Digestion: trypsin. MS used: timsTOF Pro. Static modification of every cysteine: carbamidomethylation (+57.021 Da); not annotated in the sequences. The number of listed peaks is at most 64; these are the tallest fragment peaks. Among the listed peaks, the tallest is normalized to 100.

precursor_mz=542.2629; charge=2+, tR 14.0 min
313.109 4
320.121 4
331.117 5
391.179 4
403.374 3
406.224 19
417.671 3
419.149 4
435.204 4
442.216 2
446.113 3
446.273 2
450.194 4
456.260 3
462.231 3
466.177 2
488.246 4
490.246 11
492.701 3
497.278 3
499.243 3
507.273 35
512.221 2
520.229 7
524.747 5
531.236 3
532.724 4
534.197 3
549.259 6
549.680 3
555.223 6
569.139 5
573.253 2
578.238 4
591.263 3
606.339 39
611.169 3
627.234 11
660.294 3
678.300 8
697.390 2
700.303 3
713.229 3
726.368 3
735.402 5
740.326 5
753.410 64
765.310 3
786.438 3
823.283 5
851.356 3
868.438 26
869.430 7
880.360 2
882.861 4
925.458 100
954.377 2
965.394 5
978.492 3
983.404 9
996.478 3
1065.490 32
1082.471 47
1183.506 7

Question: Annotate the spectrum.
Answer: 313.109 = b4-H2O; 320.121 = GDF internal; 331.117 = b4; 406.224 = y4; 490.246 = y5-NH3; 507.273 = y5; 606.339 = y6; 660.294 = b7-H2O; 678.300 = b7; 735.402 = y7-H2O; 753.410 = y7; 868.438 = y8; 925.458 = y9; 978.492 = y10-H2O; 996.478 = y10

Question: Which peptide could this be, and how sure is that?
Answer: SAGDFVTGTTK (confident, 99%)

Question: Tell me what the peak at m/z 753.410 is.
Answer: You are looking at y7 at m/z 753.410, which corresponds to the last 7 residues (FVTGTTK), charge 1+.

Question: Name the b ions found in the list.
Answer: b4 and b7.

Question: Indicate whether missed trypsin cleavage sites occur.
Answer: Missed sites: 0.